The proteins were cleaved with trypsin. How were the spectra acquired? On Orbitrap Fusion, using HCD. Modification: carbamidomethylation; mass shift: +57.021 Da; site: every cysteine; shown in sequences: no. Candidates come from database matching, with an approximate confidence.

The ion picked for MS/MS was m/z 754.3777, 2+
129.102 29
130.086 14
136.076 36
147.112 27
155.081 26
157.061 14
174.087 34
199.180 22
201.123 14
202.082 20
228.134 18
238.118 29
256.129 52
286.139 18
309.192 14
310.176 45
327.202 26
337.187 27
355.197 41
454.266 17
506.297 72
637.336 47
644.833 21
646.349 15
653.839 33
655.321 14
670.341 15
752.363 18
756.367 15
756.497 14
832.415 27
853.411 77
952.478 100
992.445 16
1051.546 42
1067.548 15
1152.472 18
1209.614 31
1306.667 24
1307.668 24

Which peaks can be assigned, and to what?
y(8) at 952.478; y(7) at 853.411; y(4) at 506.297; internal PGT at 256.129; y(5) at 637.336; y(2) at 310.176; y(9) at 1051.546; internal PGTV at 355.197; imm. Y at 136.076; a(2) at 174.087; y(12) 2+ at 653.839; y(11) at 1209.614; y(1)-H2O at 129.102; internal PGT-H2O at 238.118; y(1) at 147.112; internal PG at 155.081; y(12) isotope at 1307.668; y(12) at 1306.667; y(12)-H2O 2+ at 644.833; b(2) at 202.082; y(6) at 752.363; internal PGTVV at 454.266; internal TV at 201.123; y(1)-NH3 at 130.086

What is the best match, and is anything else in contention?
NSPGTVVTDMPVYK [99%]